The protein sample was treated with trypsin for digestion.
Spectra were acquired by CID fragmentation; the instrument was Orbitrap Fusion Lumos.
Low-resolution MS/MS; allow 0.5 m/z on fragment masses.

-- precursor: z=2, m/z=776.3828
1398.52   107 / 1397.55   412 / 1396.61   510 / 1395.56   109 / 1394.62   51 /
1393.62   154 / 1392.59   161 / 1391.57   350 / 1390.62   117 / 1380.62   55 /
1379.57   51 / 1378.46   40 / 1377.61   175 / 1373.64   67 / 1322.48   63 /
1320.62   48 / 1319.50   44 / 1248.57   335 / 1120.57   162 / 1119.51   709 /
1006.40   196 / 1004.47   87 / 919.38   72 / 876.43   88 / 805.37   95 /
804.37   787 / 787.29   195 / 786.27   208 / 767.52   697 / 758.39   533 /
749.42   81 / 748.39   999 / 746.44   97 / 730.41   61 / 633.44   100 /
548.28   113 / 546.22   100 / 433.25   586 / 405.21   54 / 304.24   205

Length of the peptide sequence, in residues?
The peptide has 10 residues.

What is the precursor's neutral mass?
1550.751 Da, i.e. (m/z − 1.00728) × 2.

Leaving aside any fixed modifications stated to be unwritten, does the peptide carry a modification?
Yes, the peptide is modified: a TMTpro tag on the N-terminus.

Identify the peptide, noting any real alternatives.
[TMTpro]-QLSDQQDEER
Probability correct: 99%
Other candidates: none

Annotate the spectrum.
{"304.24": "y2", "548.28": "y4", "804.37": "y6", "919.38": "y7", "1006.40": "y8", "1119.51": "y9", "546.22": "b2", "633.44": "b3", "748.39": "b4", "876.43": "b5", "1004.47": "b6", "1248.57": "b8", "1377.61": "b9", "786.27": "y6-H2O", "730.41": "b4-H2O", "405.21": "a1", "433.25": "b1 or y3", "767.52": "parent-H2O++", "749.42": "b4 isotope", "805.37": "y6 isotope", "1120.57": "y9 isotope", "1378.46": "b9 isotope"}

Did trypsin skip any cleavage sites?
Zero.